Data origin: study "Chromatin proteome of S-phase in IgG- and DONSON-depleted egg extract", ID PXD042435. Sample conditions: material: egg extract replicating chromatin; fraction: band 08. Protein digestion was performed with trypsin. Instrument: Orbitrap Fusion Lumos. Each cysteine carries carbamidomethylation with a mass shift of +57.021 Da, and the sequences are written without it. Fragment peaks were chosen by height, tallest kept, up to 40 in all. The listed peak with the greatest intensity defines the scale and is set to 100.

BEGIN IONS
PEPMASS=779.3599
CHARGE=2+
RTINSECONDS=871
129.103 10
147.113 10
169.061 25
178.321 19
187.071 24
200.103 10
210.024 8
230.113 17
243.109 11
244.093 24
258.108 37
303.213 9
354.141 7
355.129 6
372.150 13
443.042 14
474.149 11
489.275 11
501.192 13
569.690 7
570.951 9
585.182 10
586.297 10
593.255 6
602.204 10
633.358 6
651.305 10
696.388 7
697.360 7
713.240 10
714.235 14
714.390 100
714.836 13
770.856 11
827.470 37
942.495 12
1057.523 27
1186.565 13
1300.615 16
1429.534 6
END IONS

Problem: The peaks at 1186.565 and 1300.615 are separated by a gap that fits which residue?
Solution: With a residue mass of 114.043, asparagine (N) matches the gap of 114.050.

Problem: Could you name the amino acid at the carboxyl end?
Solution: K (lysine).

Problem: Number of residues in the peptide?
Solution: 14 residues in total.

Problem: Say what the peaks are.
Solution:
m/z 714.39: y6
m/z 827.47: y7
m/z 258.11: b3
m/z 1057.52: y9
m/z 169.06: b2-H2O
m/z 187.07: b2
m/z 244.09: int(NE)
m/z 230.11: a3
m/z 1300.62: y11
m/z 501.19: b5
m/z 1186.57: y10
m/z 372.15: b4
m/z 714.84: y13++
m/z 942.50: y8
m/z 489.28: y4
m/z 243.11: int(GAN)
m/z 147.11: y1
m/z 129.10: y1-H2O
m/z 713.24: b7-H2O
m/z 303.21: y2
m/z 354.14: b4-H2O
m/z 697.36: y6-NH3

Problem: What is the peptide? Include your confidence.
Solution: [+42.0106]-SGANEDDLPQGERK
Confidence: very strong, 99%